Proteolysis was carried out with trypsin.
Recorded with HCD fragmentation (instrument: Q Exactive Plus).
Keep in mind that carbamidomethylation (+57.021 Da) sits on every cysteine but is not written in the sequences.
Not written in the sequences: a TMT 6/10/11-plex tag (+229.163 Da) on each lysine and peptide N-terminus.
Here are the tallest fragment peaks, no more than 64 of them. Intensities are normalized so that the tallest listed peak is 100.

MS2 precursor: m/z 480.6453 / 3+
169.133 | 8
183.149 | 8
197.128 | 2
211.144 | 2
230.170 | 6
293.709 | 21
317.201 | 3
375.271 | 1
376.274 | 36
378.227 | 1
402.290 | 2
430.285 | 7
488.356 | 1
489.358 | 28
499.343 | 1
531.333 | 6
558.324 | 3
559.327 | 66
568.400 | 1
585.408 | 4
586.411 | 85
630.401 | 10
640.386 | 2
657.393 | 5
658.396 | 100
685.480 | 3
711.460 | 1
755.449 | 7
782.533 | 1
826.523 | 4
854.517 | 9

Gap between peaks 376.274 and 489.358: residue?
The interval measures 113.084 and matches leucine or isoleucine (L/I), residue mass 113.084.

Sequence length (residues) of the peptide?
9 residues in total.

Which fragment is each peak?
376.27 y1 +K | 489.36 y2 +L | 586.41 y3 +P | 293.71 y3 2+ | 685.48 y4 +V | 782.53 y5 +P | 317.20 b1 +S | 430.29 b2 +L | 559.33 b3 +E | 658.40 b4 +V | 755.45 b5 +P | 854.52 b6 +V | 568.40 y3-H2O | 640.39 b4-H2O | 402.29 a2 | 531.33 a3 | 630.40 a4 | 826.52 a6 | 169.13 VP-CO internal | 183.15 PL-CO internal | 197.13 VP internal | 211.14 PL internal | 230.17 cleaved tag

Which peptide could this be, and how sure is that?
SLEVPVPLK, almost certain